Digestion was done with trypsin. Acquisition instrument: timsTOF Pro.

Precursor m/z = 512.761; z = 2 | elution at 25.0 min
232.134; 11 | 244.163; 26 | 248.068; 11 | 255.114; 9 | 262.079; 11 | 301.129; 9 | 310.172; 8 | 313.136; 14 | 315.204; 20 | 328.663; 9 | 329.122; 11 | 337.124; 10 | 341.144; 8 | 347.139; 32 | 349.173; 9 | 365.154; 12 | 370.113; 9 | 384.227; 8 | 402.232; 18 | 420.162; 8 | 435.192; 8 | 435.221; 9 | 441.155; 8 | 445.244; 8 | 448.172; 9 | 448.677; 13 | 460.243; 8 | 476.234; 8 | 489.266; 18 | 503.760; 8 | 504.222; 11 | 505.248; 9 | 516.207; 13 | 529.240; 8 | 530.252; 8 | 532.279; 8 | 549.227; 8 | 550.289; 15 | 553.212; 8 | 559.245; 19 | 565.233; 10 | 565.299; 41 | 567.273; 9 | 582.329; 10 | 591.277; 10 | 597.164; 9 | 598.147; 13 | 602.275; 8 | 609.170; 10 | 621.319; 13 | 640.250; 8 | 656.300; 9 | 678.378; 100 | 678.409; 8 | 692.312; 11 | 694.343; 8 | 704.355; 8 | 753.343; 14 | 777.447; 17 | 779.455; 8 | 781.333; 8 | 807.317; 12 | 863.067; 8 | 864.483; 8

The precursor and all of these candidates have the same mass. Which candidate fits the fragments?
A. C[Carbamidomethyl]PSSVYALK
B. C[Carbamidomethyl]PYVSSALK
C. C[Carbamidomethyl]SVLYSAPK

C (C[Carbamidomethyl]SVLYSAPK). Matched ions (b and y): 1 for A, 1 for B and 9 for C.

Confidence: 99%
Fragment ions:
244.163	y2
315.204	y3
402.232	y4
565.299	y5
678.378	y6
777.447	y7
864.483	y8
248.068	b2
347.139	b3
384.227	y4-H2O
329.122	b3-H2O
692.312	b6-H2O
503.760	parent-H2O²⁺
435.221	int LYSA